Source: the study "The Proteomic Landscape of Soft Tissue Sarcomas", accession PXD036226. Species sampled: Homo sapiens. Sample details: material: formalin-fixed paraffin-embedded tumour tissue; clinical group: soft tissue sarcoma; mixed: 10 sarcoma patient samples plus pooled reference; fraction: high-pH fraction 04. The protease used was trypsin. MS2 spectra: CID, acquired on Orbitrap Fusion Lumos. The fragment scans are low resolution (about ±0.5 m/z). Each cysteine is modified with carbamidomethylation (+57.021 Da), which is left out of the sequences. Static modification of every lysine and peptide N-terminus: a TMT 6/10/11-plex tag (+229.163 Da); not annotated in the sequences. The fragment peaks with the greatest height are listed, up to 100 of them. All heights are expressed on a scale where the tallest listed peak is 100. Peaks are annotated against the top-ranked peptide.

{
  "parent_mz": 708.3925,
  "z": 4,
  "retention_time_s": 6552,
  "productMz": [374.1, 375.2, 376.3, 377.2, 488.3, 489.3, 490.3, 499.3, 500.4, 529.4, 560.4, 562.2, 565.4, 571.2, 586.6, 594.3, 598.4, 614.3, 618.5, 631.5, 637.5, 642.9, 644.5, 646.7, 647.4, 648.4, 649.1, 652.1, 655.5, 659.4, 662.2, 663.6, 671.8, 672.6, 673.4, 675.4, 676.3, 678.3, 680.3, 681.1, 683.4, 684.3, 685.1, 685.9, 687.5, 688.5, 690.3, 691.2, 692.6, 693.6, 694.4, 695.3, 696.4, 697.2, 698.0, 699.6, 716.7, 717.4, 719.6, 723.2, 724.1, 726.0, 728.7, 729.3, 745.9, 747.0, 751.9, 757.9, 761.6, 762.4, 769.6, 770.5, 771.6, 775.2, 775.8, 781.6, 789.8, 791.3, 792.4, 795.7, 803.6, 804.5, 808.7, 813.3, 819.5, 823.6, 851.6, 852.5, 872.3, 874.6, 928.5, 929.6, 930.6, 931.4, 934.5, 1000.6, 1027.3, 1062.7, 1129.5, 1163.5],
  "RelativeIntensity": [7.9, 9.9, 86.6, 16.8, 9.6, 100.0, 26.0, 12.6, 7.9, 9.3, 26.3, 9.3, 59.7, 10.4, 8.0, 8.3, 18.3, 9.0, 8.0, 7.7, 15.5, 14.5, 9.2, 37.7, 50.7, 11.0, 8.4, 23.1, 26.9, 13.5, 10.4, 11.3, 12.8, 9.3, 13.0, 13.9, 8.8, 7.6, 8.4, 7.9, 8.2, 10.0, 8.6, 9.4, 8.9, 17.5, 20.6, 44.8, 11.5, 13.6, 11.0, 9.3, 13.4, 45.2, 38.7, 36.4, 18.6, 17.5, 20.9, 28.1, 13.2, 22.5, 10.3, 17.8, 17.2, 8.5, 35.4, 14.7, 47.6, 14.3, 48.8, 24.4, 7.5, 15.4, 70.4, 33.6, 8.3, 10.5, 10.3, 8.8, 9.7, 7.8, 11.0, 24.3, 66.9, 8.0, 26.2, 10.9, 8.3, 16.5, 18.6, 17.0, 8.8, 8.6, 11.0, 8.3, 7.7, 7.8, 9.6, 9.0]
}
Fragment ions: 376.3: y1 | 377.2: y1 M+1 | 489.3: y2 | 490.3: y2 M+1 | 499.3: b3 | 560.4: y3 | 565.4: b9++ | 598.4: b4 | 647.4: y4 | 648.4: y4 M+1 | 655.5: y10++ or b5 | 691.2: y11++ | 697.2: b11++ | 719.6: y12++ | 726.0: b12++ | 761.6: b13++ | 769.6: y13++ | 851.6: y14++ | 1000.6: b8 or b17++ | 1027.3: b18-H2O++ | 1129.5: b9
Candidate: IGVVGGCQEYTGAPYFAAISALK
Conf.: 99%
Mods: only the fixed ones; Precursor error: +9.5 ppm; Explained intensity: 38%; Cleavages seen: 11 of 22; Protein match: ATP-dependent (S)-NAD(P)H-hydrate dehydratase (NAXD, Q8IW45); Taxon: Homo sapiens; Measured neutral mass: 2829.541 Da